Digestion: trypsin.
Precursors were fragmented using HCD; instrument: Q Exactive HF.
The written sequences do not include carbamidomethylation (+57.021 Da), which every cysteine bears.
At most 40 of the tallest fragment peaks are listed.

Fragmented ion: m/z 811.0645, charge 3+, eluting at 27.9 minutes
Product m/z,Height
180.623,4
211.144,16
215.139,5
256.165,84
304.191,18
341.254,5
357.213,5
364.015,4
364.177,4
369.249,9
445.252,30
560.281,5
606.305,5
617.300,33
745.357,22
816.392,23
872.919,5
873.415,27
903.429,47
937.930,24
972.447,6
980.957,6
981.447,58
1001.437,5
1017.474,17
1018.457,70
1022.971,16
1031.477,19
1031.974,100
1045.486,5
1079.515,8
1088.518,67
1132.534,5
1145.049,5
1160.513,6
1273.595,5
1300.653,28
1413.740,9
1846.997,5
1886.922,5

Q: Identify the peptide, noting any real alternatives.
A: AAILTSEGQRDSAIN[Deamidated]SAQGDAQAR - 99%

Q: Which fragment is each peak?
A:
| m/z | ion |
|---|---|
| 215.139 | internal LT |
| 256.165 | b3 |
| 341.254 | a4 |
| 364.177 | y7-H2O++ |
| 369.249 | b4 |
| 445.252 | y4 |
| 560.281 | y5 |
| 606.305 | b12-H2O++ |
| 617.300 | y6 |
| 745.357 | y7 |
| 816.392 | y8 |
| 873.415 | y17++ |
| 903.429 | y9 |
| 937.930 | y18++ |
| 972.447 | y19-H2O++ |
| 981.447 | y19++ |
| 1001.437 | y10-NH3 |
| 1018.457 | y10 |
| 1022.971 | y20-H2O++ |
| 1031.974 | y20++ |
| 1079.515 | y21-H2O++ |
| 1088.518 | y21++ |
| 1145.049 | y22++ |
| 1300.653 | b13 |
| 1413.740 | b14 |

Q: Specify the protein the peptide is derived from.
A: Uncharacterized protein slr1128 (slr1128, P72655), residues 184 to 207.

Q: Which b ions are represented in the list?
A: b3, b4, b13 and b14.